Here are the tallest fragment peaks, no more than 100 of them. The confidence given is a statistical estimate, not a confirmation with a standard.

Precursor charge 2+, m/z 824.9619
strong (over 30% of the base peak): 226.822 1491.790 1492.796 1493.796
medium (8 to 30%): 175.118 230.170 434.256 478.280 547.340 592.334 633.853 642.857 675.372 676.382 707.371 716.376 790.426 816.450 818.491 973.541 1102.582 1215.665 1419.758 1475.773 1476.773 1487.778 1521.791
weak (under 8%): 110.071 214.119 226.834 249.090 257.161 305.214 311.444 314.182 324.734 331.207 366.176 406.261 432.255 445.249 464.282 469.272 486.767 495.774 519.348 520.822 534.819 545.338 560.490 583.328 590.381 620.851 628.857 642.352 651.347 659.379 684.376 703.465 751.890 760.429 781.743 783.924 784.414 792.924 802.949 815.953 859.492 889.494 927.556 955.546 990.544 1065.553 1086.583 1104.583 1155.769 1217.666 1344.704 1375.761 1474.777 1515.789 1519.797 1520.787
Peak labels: b1 434.26; y11 1215.67; y9 973.54; b4 790.43; y10 1102.58; prec-NH3²⁺ 816.45; y1 175.12; b3 676.38; b2 547.34; b5 889.49; b7 1104.58; prec-H2O²⁺ 815.95; a1 406.26; y7 760.43; y4 432.26; y8 859.49; y5 545.34; whole tag 305.21; b8 1217.67; y6-NH3 642.35; y3 331.21; b6 990.54; a2 519.35; y3-NH3 314.18; y2-NH3 257.16; y6 659.38
Putative IDs: {"(tmtpro)-EIENVTNITGVR": "99%"}
Error: -1.4 ppm
Cleavages seen: 10 of 11
Neutral mass: 1647.909 Da
Residues whose order the peaks leave open: G10-V11

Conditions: Cleavage enzyme: trypsin. The spectra were recorded on Orbitrap Fusion Lumos.